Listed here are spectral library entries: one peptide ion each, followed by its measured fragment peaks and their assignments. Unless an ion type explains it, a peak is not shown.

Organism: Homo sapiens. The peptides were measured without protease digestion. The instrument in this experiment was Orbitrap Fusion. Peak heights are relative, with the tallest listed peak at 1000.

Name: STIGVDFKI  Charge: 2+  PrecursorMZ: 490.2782
```text
979.548 (1000) (parent)
791.467 (862) (y7)
678.382 (778) (y6)
86.096 (552) (imm. L/I)
129.102 (419) (int(GV-28))
189.087 (238) (b2)
284.161 (162) (b3-18)
260.197 (149) (y2)
161.092 (144) (a2)
848.451 (143) (b8)
522.293 (140) (y4)
272.124 (119) (int(GVD))
407.266 (118) (y3)
621.359 (102) (y5)
84.081 (98) (imm. K-17)
276.171 (95) (int(FK))
391.198 (89) (int(DFK))
660.373 (69) (y6-18)
120.081 (65) (imm. F)
458.262 (59) (b5)
132.102 (53) (y1)
187.144 (53) (int(TI-28))
143.118 (50) (int(IG-28))
171.077 (47) (b2-18)
157.097 (43) (int(GV))
171.113 (38) (int(IG))
359.193 (38) (b4)
419.193 (35) (int(GVDF))
302.172 (31) (b3)
573.287 (27) (b6)
385.209 (26) (int(IGVD))
504.282 (24) (y4-18)
243.170 (22) (y2-17)
720.357 (21) (b7)
555.279 (17) (b6-18)
430.267 (16) (a5)
341.182 (16) (b4-18)
773.452 (15) (y7-18)
215.103 (14) (int(VD))
215.139 (12) (int(TI))
440.251 (12) (b5-18)
197.129 (10) (int(TI-18))
892.509 (10) (y8)
```
Match probability: 99%

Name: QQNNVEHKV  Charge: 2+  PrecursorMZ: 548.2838
```text
1095.555 (1000) (parent)
960.465 (53) (b8-18)
110.071 (39) (imm. H)
839.437 (28) (y7)
84.044 (26) (imm. E-18)
695.311 (25) (b6-18)
246.182 (24) (y2)
383.241 (23) (y3)
240.098 (18) (b2-17)
832.370 (17) (b7-18)
84.081 (15) (imm. K-17)
494.273 (14) (y4-18)
512.283 (13) (y4)
239.114 (12) (b2-18)
567.255 (11) (b5-17)
611.352 (11) (y5)
566.269 (11) (b5-18)
```
Match probability: 99%

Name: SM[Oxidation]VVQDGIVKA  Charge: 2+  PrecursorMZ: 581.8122
```text
1162.615 (1000) (parent)
928.547 (91) (y9)
829.479 (65) (y8)
235.075 (56) (b2)
945.472 (33) (b9)
334.143 (31) (b3)
730.412 (25) (y7)
218.150 (25) (y2)
86.096 (15) (imm. L/I)
84.081 (14) (imm. K-17)
846.405 (14) (b8)
317.219 (11) (y3)
602.349 (11) (y6)
```
Match probability: 99%

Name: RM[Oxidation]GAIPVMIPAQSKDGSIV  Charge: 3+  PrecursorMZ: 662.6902
```text
1001.526 (1000) (y10)
985.532 (583) (b9)
872.448 (513) (b8)
1755.888 (222) (b17)
741.408 (196) (b7)
1737.878 (129) (b17-18)
808.451 (104) (b8-64)
545.287 (87) (b5)
1868.975 (86) (b18)
1850.965 (76) (b18-18)
1114.619 (65) (y11)
921.534 (61) (b9-64)
677.410 (59) (b7-64)
957.539 (55) (a9)
833.437 (50) (y8)
705.378 (46) (y7)
642.340 (34) (b6)
297.156 (30) (int(PAQ))
904.474 (27) (y9)
713.413 (26) (a7)
844.452 (24) (a8)
983.515 (22) (y10-18)
627.312 (20) (int(PAQSKD))
141.102 (18) (int(PA-28))
169.097 (17) (int(PA))
118.086 (17) (y1)
481.288 (15) (b5-64)
517.292 (13) (a5)
512.282 (13) (int(PAQSK))
641.350 (13) (b12^2+)
371.208 (12) (b7^2+)
```
Match probability: 99%

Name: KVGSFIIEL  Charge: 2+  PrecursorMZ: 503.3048
```text
874.503 (1000) (b8)
745.462 (915) (b7)
86.096 (881) (imm. L/I)
632.378 (538) (b6)
243.134 (491) (y2-18)
1005.600 (462) (parent)
132.102 (417) (y1)
261.145 (164) (y2)
84.081 (132) (imm. K-17)
102.055 (119) (imm. E)
604.383 (118) (a6)
519.294 (117) (b5)
717.466 (85) (a7)
405.214 (76) (int(GSFI))
846.508 (65) (a8)
274.119 (60) (int(GSF-18))
120.081 (56) (imm. F)
494.297 (48) (parent-18^2+)
491.299 (40) (a5)
292.130 (37) (int(GSF))
727.450 (32) (b7-18)
391.199 (24) (int(VGSF))
501.284 (23) (b5-18)
372.225 (20) (b4)
227.176 (18) (int(II))
268.166 (16) (b3-17)
199.180 (12) (int(II-28))
```
Match probability: 98%

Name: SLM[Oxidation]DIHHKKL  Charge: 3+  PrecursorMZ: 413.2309
```text
173.128 (1000) (a2)
110.071 (382) (imm. H)
86.096 (339) (imm. L/I)
973.559 (257) (y8-64)
519.283 (230) (y8^2+)
662.411 (171) (y5)
201.123 (162) (b2)
260.197 (120) (y2)
525.352 (89) (y4)
376.155 (82) (int(LM[Oxidation]D))
388.292 (81) (y3)
388.250 (75) (y6^2+)
366.177 (61) (int(DIH))
284.161 (59) (b3-64)
445.765 (56) (y7^2+)
531.313 (50) (int(HHKK))
403.220 (45) (int(HHK))
394.257 (43) (int(HKK))
513.213 (31) (int(M[Oxidation]DIH))
243.170 (28) (y2-17)
388.209 (26) (int(IHH))
```
Match probability: 99%